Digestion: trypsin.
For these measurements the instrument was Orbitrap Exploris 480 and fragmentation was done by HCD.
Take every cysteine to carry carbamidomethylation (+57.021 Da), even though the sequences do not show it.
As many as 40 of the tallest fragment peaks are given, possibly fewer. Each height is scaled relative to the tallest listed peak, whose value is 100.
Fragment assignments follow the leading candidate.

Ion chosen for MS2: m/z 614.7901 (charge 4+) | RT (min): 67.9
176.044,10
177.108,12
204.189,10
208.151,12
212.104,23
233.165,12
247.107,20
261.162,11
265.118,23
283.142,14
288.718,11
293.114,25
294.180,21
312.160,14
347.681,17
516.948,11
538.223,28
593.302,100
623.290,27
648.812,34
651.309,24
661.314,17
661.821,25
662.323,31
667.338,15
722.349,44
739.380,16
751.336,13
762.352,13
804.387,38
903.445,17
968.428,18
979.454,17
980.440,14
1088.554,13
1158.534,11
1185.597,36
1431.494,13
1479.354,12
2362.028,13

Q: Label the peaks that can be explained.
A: 212.104 = b4 2+ | 265.118 = int. EY-CO | 283.142 = int. PNA | 293.114 = int. EY | 538.223 = b5 | 593.302 = y10 2+ | 648.812 = y11-H2O 2+ | 651.309 = b6 | 667.338 = y5 | 722.349 = b7 | 804.387 = y6 | 903.445 = y7 | 968.428 = b17-NH3 2+ | 979.454 = b9 | 1088.554 = y9 | 1185.597 = y10

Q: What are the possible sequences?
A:
#1 VGEHDLAQEYEPNAVHYDIEK, probability 0.99

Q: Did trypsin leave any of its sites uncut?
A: Zero missed sites.

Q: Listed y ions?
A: y5, y6, y7, y9 and y10.

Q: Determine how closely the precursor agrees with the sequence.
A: Theoretical m/z = 614.7896, thus error = +0.9 ppm.

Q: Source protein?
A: limulus clotting factor C (RvY_08357-1, A0A1D1V5K6, Ramazzottius varieornatus), residues 424 to 444.